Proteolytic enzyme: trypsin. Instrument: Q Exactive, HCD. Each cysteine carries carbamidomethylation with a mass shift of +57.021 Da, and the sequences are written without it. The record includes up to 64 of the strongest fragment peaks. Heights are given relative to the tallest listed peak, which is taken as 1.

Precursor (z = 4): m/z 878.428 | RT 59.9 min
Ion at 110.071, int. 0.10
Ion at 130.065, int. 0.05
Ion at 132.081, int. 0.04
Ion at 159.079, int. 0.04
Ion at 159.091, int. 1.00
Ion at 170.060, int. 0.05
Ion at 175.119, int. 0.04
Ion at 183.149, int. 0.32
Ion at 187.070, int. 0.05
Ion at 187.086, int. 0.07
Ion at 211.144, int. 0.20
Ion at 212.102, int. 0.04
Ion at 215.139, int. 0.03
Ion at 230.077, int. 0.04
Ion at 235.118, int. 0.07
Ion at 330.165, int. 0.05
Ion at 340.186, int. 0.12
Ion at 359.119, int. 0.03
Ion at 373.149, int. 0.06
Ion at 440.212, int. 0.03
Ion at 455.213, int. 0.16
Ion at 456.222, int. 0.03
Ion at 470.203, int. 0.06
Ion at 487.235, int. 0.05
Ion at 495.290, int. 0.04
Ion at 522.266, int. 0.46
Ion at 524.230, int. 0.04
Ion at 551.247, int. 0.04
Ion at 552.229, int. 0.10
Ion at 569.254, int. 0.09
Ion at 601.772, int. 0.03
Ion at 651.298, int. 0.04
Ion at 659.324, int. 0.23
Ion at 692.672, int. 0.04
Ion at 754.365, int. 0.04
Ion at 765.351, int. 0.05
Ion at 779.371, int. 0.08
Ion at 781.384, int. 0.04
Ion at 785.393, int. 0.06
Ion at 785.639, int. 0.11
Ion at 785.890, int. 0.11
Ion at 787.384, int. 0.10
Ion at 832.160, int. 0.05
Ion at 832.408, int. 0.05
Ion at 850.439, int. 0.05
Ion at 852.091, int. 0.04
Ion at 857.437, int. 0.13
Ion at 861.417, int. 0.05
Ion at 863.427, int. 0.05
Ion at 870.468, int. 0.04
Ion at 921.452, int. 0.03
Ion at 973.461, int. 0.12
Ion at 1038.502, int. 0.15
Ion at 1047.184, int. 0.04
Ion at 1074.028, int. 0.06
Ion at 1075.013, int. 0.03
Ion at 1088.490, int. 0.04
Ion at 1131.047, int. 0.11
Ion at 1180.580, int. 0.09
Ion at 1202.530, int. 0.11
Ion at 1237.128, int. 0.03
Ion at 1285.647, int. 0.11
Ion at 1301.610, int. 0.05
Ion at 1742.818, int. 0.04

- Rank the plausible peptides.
  1) GEWPLEDNPLVNAPHVQAELVNDWQHPYSR	99%

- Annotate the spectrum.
  y_1 175.119
y_4 522.266
y_5 659.324
y_5++ 330.165
y_6 787.384
y_7 973.461
y_7++ 487.235
y_8 1088.490
y_9 1202.530
y_9++ 601.772
y_10 1301.610
y_10++ 651.298
y_14 1742.818
y_15++ 921.452
y_17++ 1038.502
y_17+++ 692.672
y_18++ 1074.028
y_19++ 1131.047
y_19+++ 754.365
y_20++ 1180.580
y_21++ 1237.128
y_22++ 1285.647
y_22+++ 857.437
y_27++++ 785.393
b_2 187.070
b_3 373.149
b_4 470.203
a_2 159.079
PL-CO internal 183.149
PL internal 211.144
NP internal 212.102
DN internal 230.077
PH internal 235.118
PLE internal 340.186
EDN internal 359.119
DNPL internal 440.212
PLED internal 455.213
PLVNA internal 495.290
PLEDN internal 569.254
imm. H 110.071
imm. W 159.091
y_27++++ isotope 785.639
y_27++++ 2nd isotope 785.890